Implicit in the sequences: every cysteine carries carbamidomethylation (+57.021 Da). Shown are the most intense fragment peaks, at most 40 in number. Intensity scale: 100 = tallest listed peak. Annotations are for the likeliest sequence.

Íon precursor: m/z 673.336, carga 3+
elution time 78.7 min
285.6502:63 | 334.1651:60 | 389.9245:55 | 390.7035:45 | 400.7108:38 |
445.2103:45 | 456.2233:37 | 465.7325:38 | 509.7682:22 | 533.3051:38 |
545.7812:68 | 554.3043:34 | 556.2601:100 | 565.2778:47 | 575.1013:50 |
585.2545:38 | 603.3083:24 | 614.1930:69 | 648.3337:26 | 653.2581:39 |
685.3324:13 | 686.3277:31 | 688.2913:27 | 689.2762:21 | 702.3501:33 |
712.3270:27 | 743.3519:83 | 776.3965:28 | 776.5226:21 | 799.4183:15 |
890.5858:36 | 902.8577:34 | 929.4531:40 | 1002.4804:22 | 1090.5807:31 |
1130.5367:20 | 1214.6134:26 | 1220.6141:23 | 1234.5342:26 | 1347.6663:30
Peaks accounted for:
y_4: 533.3051
y_5 +D: 648.3337
y_6 +Q: 776.3965
y_8 2+ +EI: 509.7682
y_10 +MA: 1220.6141
b_6: 685.3324
b_8 +IM: 929.4531
b_10 2+ +AE: 565.2778
b_13 2+ +IQD: 743.3519
y_12-NH3 2+: 702.3501
b_6-H2O 2+: 334.1651
b_7-H2O 2+: 390.7035
b_8-H2O 2+: 456.2233
b_10-H2O 2+: 556.2601
IMAE internal: 445.2103
Putative IDs:
1. SREPQSIMAEIQDLWSK, 99%
Elemental formula: C87H140N24O29S | Bonds covered: 8 of 16 | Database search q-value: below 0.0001 | Protein match: tRNA-2-methylthio-N(6)-dimethylallyladenosine synthase (miaB, A5FIU2) | Organism: Flavobacterium johnsoniae | Residues whose order the peaks leave open: S1-S6, L14-K17

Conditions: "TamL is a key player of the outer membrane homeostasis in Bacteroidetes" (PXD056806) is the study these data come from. This sample is of Flavobacterium johnsoniae origin. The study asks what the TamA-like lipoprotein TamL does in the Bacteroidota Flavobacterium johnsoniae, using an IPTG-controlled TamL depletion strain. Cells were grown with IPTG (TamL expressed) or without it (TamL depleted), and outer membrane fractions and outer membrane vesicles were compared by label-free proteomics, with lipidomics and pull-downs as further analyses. The sample: medium: CYE medium. The sample was digested using trypsin. Measurements were performed with timsTOF Pro as the instrument.